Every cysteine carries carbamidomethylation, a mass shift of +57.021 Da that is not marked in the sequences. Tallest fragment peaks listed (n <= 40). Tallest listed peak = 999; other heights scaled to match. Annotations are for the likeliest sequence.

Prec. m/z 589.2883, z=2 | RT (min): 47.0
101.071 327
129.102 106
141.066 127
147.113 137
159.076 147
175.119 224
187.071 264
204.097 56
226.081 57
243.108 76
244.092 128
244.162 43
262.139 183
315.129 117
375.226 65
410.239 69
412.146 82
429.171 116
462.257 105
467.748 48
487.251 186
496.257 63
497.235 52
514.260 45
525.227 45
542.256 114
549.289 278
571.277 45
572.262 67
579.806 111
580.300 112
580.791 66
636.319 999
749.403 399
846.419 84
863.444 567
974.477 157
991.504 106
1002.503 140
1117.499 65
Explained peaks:
101.07,imm(Q)
129.10,y1-H2O
147.11,y1
159.08,a2
187.07,b2
243.11,int(QN)
244.09,int(DQ)
262.14,y2
315.13,b3
375.23,y3
412.15,b4-NH3
429.17,b4
462.26,y4
487.25,y9-H2O^2+
496.26,y9^2+
514.26,a5
525.23,b5-NH3
542.26,b5
549.29,y5
636.32,y6
749.40,y7
846.42,y8-NH3
863.44,y8
974.48,y9-NH3
991.50,y9
ID: ADQNLSSSLDK
Confidence: 99%
Modifications: none
Precursor error: -0.2 ppm
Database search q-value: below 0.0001
Observed mass: 1176.562 Da
Residues the ladder does not order: A1-D2

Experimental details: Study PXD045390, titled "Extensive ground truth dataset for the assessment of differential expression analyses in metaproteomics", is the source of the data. For digestion, trypsin was used. Instrument: Orbitrap Exploris 480, HCD.